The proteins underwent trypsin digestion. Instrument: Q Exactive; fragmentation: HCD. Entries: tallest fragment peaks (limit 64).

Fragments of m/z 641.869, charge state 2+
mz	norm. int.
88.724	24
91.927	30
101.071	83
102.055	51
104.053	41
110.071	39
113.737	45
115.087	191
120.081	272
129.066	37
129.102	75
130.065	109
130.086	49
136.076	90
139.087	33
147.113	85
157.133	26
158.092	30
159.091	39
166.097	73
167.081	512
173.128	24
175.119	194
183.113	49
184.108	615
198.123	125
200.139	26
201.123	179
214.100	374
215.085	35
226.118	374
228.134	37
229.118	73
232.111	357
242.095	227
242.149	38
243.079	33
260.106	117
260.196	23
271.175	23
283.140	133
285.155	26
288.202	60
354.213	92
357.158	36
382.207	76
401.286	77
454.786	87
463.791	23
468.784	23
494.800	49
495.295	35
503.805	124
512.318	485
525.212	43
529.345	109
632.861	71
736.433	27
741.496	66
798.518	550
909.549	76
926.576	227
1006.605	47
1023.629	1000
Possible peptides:
1. QMPQGVLQLLR: 99%
Mods: none | Elemental formula: C56H99N17O15S | Monoisotopic mass: 1281.7227 Da | Intensity explained: 58% | Protein: Flagellin (fla, L7VMT1) | Location: 404-414 | Protein's organism: Thermoclostridium stercorarium
Marked peaks: {"y1": 175.119, "y2": 288.202, "y3": 401.286, "y4": 529.345, "y6": 741.496, "y7": 798.518, "y8": 926.576, "y8(2+)": 463.791, "y9": 1023.629, "y9(2+)": 512.318, "b2": 260.106, "b3": 357.158, "y1-NH3": 158.092, "y2-NH3": 271.175, "y8-NH3": 909.549, "y9-NH3": 1006.605, "y9-NH3(2+)": 503.805, "b2-H2O": 242.095, "b2-NH3": 243.079, "b5-NH3": 525.212, "a1": 101.071, "a2": 232.111, "precursor-H2O(2+)": 632.861, "internal PQ-CO": 198.123, "internal PQ": 226.118, "internal LQ": 242.149, "internal PQG": 283.140, "internal QGV": 285.155, "internal PQGV": 382.207, "internal PQGVL": 495.295, "Imm-M": 104.053}